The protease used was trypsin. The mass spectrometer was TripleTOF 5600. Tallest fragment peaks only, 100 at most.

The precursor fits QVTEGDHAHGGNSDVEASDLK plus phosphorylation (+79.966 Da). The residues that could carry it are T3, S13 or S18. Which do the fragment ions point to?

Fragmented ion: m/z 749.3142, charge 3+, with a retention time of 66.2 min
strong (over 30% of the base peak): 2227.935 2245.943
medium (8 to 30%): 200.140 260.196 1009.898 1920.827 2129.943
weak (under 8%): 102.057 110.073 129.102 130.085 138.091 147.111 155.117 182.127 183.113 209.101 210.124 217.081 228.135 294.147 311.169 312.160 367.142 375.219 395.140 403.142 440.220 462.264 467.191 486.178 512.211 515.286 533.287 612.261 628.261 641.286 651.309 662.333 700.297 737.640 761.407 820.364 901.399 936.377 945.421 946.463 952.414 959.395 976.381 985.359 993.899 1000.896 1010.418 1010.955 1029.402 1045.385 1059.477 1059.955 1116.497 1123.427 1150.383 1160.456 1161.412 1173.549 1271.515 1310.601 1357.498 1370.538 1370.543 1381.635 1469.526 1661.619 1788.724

Evidence: y5 at 533.287, y6 at 662.333 and y7 at 761.407. Fits S13. Does not fit S18. Putting the modification on S13 matches y18^2 at 959.395, y12 at 1271.515 and y17 at 1788.724; putting it on T3 does not. Answer: S13 (QVTEGDHAHGGNS[+79.9663]DVEASDLK).

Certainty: near certain
Fragment matches: 102.057: immonium E | 110.073: immonium H | 129.102: y1-H2O | 130.085: y1-NH3 | 147.111: y1 | 200.140: a2 | 210.124: b2-H2O | 228.135: b2 | 260.196: y2 | 311.169: b3-H2O | 312.160: b3-NH3 | 375.219: y3 | 440.220: b4-H2O | 462.264: y4 | 515.286: y5-H2O | 533.287: y5 | 612.261: b6-H2O | 662.333: y6 | 761.407: y7 | 820.364: b8-H2O | 936.377: b18^2 | 959.395: y18^2 | 985.359: b19-NH3^2 | 1000.896: y19-H2O^2 | 1009.898: y19^2 | 1059.477: y10-H3PO4 | 1116.497: y11-H3PO4 | 1173.549: y12-H3PO4 | 1271.515: y12 | 1310.601: y13-H3PO4 | 1370.538: b13 | 1381.635: y14-H3PO4 | 1788.724: y17 | 1920.827: y19-H3PO4 | 2245.943: prec